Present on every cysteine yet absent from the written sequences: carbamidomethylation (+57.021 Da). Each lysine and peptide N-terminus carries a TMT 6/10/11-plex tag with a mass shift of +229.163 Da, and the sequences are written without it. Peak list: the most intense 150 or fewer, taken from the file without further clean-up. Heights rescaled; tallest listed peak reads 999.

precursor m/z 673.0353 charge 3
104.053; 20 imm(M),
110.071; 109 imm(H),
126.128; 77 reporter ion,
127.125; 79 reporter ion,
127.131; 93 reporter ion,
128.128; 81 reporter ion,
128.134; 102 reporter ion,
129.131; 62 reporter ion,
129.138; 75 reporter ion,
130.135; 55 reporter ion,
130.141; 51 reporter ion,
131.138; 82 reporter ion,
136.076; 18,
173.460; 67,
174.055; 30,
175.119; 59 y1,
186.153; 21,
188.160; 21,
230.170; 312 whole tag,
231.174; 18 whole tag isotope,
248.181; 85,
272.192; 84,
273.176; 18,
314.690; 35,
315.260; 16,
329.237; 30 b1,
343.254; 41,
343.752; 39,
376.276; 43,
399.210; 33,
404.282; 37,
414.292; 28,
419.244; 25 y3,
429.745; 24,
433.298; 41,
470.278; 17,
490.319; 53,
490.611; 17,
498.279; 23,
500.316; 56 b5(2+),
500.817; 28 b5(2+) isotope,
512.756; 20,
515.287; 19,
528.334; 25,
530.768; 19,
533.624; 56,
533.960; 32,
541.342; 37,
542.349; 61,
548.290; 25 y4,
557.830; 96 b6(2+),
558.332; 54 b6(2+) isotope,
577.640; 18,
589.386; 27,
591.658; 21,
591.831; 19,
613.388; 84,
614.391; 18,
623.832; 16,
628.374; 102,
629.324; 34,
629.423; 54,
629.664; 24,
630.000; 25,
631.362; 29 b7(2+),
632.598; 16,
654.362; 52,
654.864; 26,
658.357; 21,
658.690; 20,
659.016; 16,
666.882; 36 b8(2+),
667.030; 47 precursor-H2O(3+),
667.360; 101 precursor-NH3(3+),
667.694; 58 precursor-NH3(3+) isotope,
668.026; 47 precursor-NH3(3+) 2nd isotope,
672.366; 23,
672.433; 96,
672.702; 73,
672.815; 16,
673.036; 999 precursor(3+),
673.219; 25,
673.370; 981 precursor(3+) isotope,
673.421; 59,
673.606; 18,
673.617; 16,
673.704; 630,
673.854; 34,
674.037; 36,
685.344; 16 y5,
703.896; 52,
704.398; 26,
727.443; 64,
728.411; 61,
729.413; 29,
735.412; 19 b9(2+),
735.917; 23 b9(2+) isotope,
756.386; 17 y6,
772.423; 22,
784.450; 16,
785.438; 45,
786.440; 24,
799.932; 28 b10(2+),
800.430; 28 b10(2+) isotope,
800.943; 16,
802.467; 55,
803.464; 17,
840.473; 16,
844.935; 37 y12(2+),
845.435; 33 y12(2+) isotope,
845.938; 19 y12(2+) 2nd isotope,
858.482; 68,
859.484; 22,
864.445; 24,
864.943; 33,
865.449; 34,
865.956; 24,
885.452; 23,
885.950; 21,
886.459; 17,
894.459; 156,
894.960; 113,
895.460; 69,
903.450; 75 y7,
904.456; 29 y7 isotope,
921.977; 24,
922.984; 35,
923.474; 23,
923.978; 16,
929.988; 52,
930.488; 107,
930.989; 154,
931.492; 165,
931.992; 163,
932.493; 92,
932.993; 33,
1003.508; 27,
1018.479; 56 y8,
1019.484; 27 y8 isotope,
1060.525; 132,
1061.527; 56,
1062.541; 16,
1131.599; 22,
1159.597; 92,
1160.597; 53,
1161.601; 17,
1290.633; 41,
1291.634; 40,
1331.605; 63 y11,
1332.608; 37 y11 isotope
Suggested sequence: VKPTDDFAHEMIR, firm
Elemental formula: C84[13C]8H147N21[15N]2O25S
Theoretical neutral mass: 2016.0868 Da
Precursor error: -1.4 ppm
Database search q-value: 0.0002
Species: Homo sapiens
Precursor neutral mass: 2016.084 Da
Order not shown by the fragments: P3-D5, M11-I12

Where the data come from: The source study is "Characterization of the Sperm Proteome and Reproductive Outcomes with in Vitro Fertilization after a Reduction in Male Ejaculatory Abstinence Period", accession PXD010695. The origin of the sample is Homo sapiens. Experimental condition: material: sperm from semen; clinical group: normal. The protein sample was treated with trypsin for digestion. Acquisition details: instrument Orbitrap Fusion, fragmentation HCD.